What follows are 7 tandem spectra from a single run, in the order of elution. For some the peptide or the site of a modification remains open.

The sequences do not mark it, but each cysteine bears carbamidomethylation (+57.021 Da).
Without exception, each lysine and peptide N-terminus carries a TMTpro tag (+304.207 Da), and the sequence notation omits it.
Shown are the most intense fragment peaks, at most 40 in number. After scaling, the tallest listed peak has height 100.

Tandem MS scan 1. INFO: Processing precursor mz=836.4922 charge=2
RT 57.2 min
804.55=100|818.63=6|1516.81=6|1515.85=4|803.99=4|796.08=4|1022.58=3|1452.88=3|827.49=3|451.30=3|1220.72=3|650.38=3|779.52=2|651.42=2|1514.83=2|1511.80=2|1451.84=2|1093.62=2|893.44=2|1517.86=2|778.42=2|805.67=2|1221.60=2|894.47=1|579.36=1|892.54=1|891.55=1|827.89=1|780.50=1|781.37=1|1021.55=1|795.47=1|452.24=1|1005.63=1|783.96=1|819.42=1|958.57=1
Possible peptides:
- M[Oxidation]SQLLQAQK with an M+1 precursor (leaning, 80%)
- M[Oxidation]SQLLQ[Deamidated]AQK (doubtful, 5%)
Annotation for the leading candidate: y1 451.30 | b8 1220.72 | b5 893.44 | b8 13C 1221.60 | y2 579.36 | b6 1021.55

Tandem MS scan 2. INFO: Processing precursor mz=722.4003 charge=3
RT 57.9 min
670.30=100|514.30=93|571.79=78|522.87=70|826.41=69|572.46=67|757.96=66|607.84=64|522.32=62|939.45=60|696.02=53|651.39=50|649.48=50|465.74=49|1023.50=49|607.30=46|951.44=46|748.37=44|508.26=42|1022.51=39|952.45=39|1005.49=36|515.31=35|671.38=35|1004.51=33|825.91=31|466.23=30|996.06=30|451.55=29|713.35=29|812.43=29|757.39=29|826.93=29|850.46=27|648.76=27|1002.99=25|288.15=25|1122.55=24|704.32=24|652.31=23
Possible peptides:
- EVHPYLVATQAHPELR with an M+1 precursor (confident, 98%)
Annotation: b3 670.30 | y4 514.30 | b7^2 571.79 | b12^2 826.41 | b8^2 607.84 | b6^2 522.32 | b14^2 939.45 | y5 651.39 | b5^2 465.74 | y8 951.44 | y13^2 or b11-18^2 748.37 | y9 1022.51 | y4 13C 515.31 | b3 13C 671.38 | b10-17^2 or b10-18^2 713.35 | b11^2 757.39 | y7 850.46 | b9-18^2 648.76 | y2 288.15 | y6-18 704.32

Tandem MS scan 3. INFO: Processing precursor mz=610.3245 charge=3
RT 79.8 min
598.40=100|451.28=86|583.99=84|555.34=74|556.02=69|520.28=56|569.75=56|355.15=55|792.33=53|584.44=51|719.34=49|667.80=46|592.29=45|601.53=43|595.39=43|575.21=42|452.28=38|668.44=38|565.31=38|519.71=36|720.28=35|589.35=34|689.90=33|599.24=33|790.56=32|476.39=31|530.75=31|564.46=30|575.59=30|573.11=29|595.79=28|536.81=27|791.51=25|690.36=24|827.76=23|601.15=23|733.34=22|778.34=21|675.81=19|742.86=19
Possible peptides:
- FISDGDVAGSVMAVR with an M+1 precursor (fairly confident, 85%)
Annotation: b9^2 583.99 | b8^2 555.34 | y7 719.34 | y5 575.21 | b2 565.31 | b7^2 519.71 | b14^2 827.76 | b12-18^2 733.34 | b13^2 778.34 | b12^2 742.86

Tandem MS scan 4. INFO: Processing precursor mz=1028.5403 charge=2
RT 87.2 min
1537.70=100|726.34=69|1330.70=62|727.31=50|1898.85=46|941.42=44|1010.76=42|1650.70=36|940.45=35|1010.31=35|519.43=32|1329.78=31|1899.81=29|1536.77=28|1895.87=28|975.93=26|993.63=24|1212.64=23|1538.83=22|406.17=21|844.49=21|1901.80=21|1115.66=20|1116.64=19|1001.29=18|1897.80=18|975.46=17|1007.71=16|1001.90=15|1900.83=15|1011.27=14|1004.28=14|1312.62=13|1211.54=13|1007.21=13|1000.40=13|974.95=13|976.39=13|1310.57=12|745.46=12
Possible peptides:
- TLPEVGVDVDWYTTR with an M+1 precursor (confident, 99%)
Annotation: y5 726.34 | y7 940.45 | b2 519.43 | b10 1329.78 | y13 1536.77 | b1 406.17 | b5 844.49 | b8 1115.66 | y10 1211.54 | y11 1310.57 | b4 745.46

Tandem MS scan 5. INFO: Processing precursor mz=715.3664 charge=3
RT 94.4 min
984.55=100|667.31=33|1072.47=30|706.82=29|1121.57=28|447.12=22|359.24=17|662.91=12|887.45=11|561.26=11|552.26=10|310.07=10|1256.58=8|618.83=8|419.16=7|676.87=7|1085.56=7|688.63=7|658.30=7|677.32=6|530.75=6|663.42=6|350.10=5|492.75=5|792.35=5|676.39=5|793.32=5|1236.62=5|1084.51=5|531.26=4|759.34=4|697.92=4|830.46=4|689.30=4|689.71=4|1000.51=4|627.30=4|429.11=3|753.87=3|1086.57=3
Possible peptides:
- FADFLADPAVTADGCLR with an M+1 precursor (tentative, 60%)
Annotation: b16^2 984.55 | b10-18^2 667.31 | y7 792.35 | b10^2 676.39 | b7 1084.51

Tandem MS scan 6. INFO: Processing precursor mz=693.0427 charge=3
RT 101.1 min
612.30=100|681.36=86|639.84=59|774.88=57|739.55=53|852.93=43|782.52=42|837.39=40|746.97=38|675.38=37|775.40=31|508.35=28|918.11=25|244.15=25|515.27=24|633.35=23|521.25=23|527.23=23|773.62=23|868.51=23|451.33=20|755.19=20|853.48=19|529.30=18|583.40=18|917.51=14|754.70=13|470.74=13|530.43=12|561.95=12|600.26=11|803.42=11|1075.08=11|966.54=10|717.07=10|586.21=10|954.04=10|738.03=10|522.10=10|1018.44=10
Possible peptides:
- VLDGAVTVFDGVAGVEPQ (tentative, 60%)
Annotation: b13^2 774.88 | b12^2 739.55 | b15^2 852.93 | y2 244.15 | y5 529.30 | b16^2 917.51 | y6 600.26 | b14^2 803.42 | y10 1018.44

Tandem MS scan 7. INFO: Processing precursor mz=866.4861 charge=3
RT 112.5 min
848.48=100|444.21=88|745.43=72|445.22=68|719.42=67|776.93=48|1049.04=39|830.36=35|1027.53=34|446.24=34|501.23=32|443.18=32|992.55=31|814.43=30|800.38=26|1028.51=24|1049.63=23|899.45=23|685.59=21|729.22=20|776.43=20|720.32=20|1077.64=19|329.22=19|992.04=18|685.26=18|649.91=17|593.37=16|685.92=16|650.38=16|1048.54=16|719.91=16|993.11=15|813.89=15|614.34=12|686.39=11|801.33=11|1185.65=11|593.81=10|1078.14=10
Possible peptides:
- WVSQPIAVLASLGVADALGDGPR with an M+1 precursor (fairly confident, 85%)
Annotation: y4 444.21 | b18^2 1049.04 | y11 1027.53 | y5 501.23 | b17^2 992.55 | b13^2 814.43 | y8 800.38 | y11 13C 1028.51 | b15^2 899.45 | b11^2 729.22 | b12-18^2 776.43 | y3 329.22 | y7 685.26 | y14^2 or b9^2 649.91 | b8^2 593.37 | b11-18^2 719.91 | y6 614.34 | y8 13C 801.33 | b8 1185.65

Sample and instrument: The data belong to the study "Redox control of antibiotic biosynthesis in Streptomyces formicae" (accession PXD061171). Source organism: Streptomyces formicae. Conditions of this sample: material: whole-cell biomass; medium: SFM agar; time: 5 days growth. The protease used was trypsin. Acquisition: CID on Orbitrap Eclipse. Low-resolution MS/MS; allow 0.5 m/z on fragment masses.